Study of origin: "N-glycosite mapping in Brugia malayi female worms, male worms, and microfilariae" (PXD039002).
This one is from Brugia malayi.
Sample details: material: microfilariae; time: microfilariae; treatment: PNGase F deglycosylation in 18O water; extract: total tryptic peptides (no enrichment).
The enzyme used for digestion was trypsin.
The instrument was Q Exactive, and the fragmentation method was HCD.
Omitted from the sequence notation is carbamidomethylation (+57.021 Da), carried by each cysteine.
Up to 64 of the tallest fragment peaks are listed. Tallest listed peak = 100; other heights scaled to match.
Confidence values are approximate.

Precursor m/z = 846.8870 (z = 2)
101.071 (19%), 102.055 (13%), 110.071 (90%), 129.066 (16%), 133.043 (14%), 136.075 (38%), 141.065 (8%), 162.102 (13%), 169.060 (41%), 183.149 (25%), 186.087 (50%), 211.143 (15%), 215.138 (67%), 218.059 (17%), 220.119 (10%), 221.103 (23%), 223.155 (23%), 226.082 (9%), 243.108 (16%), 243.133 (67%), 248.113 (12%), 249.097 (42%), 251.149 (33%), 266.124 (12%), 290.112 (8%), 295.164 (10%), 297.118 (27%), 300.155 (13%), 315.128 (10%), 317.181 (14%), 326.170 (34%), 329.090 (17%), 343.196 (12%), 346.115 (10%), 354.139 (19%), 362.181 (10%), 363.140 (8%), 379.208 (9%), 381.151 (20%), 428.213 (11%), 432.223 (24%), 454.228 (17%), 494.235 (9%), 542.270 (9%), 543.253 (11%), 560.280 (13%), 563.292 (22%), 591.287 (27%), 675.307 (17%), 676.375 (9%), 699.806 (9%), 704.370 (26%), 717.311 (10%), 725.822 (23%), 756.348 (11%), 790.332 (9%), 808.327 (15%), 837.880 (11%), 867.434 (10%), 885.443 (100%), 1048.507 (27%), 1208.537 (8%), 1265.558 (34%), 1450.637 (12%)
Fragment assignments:
- y2, 295.164
- y3, 432.223
- y4, 560.280
- y5, 675.307
- y7, 885.443
- y8, 1048.507
- y9, 1208.537
- y10, 1265.558
- y12, 1450.637
- y12++, 725.822
- b2, 243.133
- b3, 300.155
- b4, 428.213
- b7, 808.327
- b12++, 699.806
- b13++, 756.348
- y4-H2O, 542.270
- y4-NH3, 543.253
- y7-H2O, 867.434
- y12-NH3++, 717.311
- a2, 215.138
- precursor-H2O++, 837.880
- int PL-CO, 183.149
- int GQ, 186.087
- int PL, 211.143
- int GC, 218.059
- int HL-CO, 223.155
- int GQG, 243.108
- int HL, 251.149
- int QH, 266.124
- int EGQ-H2O, 297.118
- int EGQ, 315.128
- int PLD, 326.170
- int QGC, 346.115
- int QHL, 379.208
- int DQH, 381.151
- int PLDQ, 454.228
- int LDQH, 494.235
- int PLDQH, 591.287
- int PLDQHL, 704.370
- immonium Q, 101.071
- immonium E, 102.055
- immonium H, 110.071
- immonium C(cam), 133.043
- immonium Y, 136.075
Likeliest peptide: IEGQGCYPLDQHLY
Certainty: near certain, 99%
Chemical formula: C75H109N19O24S; Monoisotopic mass: 1691.7614 Da; Mass error: -1.1 ppm; Intensity explained: 78%; Protein: BMA-ZYX-1 (Bma-zyx-1, A0A7I4KHH8); Protein positions: 179-192; Measured neutral mass: 1691.759 Da; Residues whose order the peaks leave open: I1-E2, P8-L9